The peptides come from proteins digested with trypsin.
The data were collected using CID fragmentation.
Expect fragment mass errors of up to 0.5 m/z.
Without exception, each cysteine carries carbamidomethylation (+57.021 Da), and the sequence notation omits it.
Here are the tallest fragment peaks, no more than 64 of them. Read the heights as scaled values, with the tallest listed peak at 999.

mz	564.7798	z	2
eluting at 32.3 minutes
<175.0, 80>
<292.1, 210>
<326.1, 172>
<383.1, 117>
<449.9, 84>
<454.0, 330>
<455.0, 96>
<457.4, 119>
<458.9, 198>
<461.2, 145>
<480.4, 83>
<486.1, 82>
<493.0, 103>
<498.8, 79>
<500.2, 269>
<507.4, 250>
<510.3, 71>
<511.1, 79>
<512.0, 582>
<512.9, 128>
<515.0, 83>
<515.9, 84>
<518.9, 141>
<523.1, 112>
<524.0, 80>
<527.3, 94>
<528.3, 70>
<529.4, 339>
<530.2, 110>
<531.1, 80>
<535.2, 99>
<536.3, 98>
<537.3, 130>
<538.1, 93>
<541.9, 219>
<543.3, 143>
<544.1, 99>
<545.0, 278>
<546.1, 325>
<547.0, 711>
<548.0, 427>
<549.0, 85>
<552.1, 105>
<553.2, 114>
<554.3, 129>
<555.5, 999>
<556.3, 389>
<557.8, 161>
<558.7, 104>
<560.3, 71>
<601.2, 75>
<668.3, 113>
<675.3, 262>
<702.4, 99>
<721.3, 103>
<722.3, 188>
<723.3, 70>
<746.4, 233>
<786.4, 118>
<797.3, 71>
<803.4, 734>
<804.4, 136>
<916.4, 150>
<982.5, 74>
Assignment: DPLGADVGEQK
Estimated probability: 0.99
Other possibilities: n/a
Modified residues: none
Monoisotopic mass: 1127.5459 Da
Share of listed intensity explained: 32%
Precursor neutral mass: 1127.545 Da
Residues the ladder does not order: G8-Q10
Ion assignments:
  461.2 y4
  560.3 y5
  675.3 y6
  746.4 y7
  803.4 y8
  916.4 y9
  458.9 y9++
  507.4 y10++
  326.1 b3
  383.1 b4
  668.3 b7
  982.5 b10
  786.4 y8-NH3
  555.5 prec-H2O++
  804.4 y8 13C